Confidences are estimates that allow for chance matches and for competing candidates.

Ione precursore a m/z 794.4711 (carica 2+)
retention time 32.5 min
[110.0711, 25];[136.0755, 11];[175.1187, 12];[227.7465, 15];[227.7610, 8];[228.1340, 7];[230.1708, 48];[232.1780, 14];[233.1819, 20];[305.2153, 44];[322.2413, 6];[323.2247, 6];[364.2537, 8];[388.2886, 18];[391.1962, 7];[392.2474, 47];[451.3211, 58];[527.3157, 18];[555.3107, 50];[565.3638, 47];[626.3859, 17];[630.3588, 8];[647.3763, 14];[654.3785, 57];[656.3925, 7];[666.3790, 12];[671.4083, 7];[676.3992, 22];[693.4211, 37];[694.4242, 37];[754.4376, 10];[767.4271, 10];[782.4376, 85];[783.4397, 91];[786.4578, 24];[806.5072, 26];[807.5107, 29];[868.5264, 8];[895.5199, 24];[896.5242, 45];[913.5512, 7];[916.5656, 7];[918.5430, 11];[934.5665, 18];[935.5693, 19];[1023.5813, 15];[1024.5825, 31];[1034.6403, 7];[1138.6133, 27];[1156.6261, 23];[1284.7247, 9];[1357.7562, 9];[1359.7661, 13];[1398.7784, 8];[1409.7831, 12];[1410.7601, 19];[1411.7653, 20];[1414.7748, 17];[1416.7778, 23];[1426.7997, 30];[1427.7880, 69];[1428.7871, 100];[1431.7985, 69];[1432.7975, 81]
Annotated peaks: 451.3211 y1 +K[TMTpro] | 565.3638 y2 +N | 693.4211 y3 +Q | 806.5072 y4 +I | 934.5665 y5 +Q | 392.2474 b1 +[TMTpro]-S | 555.3107 b2 +Y | 654.3785 b3 +V | 782.4376 b4 +Q | 895.5199 b5 +I | 1023.5813 b6 +Q | 676.3992 y3-NH3 | 364.2537 a1 | 527.3157 a2 | 626.3859 a3 | 754.4376 a4 | 391.1962 int YVQ | 136.0755 imm(Y) | 305.2153 whole tag | 935.5693 y5 M+1
Assignment: [TMTpro]-SYVQIQNK[TMTpro] - 99%
Modified residues: a TMTpro tag on the N-terminus and a TMTpro tag on K8 | Molecular formula: C59[13C]14H120N14[15N]4O20 | Explained intensity: 37% | Bond coverage: 7 of 7 | Protein: Nuclear exosome regulator NRDE2 (NRDE2, Q9H7Z3) | Position in protein: 1003-1010 | Order not shown by the fragments: none

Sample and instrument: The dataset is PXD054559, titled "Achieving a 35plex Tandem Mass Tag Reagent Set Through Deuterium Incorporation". The biological material was derived from Homo sapiens. The sample: material: cells. Protein digestion was performed with trypsin. Fragment ions were generated by HCD.